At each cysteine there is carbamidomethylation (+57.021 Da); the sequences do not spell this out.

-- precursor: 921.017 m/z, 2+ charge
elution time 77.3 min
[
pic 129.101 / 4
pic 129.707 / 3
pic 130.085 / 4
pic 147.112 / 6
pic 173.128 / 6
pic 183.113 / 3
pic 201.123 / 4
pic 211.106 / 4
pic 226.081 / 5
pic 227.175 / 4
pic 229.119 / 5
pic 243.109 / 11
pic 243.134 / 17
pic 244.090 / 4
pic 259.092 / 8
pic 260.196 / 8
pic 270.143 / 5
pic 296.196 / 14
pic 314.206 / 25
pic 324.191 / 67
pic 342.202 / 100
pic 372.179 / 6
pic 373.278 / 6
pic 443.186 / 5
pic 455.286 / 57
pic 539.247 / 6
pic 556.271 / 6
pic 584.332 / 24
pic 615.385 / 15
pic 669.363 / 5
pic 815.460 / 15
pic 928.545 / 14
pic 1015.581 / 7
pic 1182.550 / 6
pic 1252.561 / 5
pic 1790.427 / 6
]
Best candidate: (fo)-LSLLEELSLAENQLLK, probability 90%
Molecular formula: C82H141N19O28 | Cleavages seen: 11 of 15 | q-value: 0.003 | Neutral mass: 1840.019 Da | Order not shown by the fragments: L1-S2, E6-L7, A10-E11, N12-Q13
Peak labels:
  129.10 y(1)-H2O+
  130.09 y(1)-NH3+
  147.11 y(1)+
  201.12 a(2)+
  211.11 b(2)-H2O+
  227.18 internal LL
  229.12 b(2)+
  243.11 internal NQ
  243.13 internal LE
  259.09 internal EE
  260.20 y(2)+
  314.21 a(3)+
  324.19 b(3)-H2O+
  342.20 b(3)+
  373.28 y(3)+
  443.19 internal AENQ
  455.29 b(4)+
  584.33 b(5)+
  615.39 y(5)+
  815.46 y(7)+
  928.55 y(8)+
  1015.58 y(9)+

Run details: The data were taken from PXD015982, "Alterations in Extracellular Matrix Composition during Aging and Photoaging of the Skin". This one is from Homo sapiens. Digest: trypsin. MS/MS acquired on LTQ Orbitrap Velos.